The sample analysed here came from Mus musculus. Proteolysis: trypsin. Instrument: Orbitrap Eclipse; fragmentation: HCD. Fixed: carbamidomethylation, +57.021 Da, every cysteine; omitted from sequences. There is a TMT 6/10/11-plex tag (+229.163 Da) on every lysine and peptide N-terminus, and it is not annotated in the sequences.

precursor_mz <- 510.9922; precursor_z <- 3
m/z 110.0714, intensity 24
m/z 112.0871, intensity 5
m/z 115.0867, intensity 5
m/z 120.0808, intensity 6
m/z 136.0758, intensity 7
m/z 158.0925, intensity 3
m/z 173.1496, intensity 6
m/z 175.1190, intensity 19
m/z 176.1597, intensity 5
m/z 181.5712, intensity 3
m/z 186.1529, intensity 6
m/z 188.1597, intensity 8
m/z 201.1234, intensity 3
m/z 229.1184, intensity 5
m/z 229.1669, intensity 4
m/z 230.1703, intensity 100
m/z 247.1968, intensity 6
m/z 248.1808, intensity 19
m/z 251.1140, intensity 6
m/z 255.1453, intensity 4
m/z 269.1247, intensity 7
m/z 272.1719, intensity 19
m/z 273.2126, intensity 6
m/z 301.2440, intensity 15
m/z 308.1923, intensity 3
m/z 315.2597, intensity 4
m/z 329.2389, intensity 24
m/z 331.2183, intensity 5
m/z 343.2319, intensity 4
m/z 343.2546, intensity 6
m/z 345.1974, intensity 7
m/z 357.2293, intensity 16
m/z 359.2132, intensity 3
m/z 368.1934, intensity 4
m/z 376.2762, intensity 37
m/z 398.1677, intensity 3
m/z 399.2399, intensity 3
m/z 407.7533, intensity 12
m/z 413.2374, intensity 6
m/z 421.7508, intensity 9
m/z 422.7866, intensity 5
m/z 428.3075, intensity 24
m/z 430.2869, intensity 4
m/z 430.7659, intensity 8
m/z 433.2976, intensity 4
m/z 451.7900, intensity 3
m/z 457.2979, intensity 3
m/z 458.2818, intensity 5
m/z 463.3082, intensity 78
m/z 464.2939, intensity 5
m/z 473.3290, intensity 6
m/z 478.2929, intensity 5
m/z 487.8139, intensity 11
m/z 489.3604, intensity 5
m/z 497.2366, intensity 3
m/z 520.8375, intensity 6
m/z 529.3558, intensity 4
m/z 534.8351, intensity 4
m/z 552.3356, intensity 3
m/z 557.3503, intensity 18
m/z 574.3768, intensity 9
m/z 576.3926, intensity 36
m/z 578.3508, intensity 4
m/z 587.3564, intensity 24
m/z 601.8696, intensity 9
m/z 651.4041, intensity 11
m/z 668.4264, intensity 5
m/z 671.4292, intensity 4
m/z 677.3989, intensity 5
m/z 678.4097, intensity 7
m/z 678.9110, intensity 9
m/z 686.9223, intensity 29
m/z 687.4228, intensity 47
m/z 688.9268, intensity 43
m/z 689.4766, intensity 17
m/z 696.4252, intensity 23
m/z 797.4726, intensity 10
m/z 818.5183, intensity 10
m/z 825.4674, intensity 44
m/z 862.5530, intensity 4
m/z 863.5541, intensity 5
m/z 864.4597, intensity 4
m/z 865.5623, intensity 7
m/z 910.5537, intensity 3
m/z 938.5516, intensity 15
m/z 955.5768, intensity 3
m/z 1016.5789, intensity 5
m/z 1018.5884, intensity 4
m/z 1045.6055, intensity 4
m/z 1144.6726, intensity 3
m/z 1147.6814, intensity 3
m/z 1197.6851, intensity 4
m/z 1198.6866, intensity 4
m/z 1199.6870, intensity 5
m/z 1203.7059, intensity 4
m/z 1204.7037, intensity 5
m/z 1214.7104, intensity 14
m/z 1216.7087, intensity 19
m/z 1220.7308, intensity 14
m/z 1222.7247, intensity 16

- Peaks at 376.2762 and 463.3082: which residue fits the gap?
  Spacing 87.0320 -> serine (S), residue mass 87.0320.

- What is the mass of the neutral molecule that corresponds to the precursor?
  The calculation (m/z − 1.00728) × 3 returns 1529.955 Da.

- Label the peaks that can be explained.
  - y1, 376.28
- y2, 463.31
- y3, 576.39
- y4, 689.48
- y5, 818.52
- y6 2+, 487.81
- y7 2+, 552.34
- y8 2+, 601.87
- b1, 329.24
- b2, 428.31
- b3, 557.35
- b4 2+, 357.23
- b5 2+, 421.75
- b6, 955.58
- b6 2+, 478.29
- b7 2+, 534.84
- b8 2+, 578.35
- b4-NH3, 696.43
- b5-NH3, 825.47
- b5-NH3 2+, 413.24
- b6-NH3, 938.55
- a1, 301.24
- a3, 529.36
- immonium R-NH3, 112.09
- tag ion, 230.17

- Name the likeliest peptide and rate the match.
  VVERELISK
Assignment confidence: near certain

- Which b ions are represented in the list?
  b1, b2, b3, b4, b5, b6, b7 and b8.

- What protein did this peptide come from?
  Cullin-3 (Cul3, Q9JLV5), residues 263 to 271 (shared; other genes: 1).

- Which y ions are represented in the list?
  y1, y2, y3, y4, y5, y6, y7 and y8.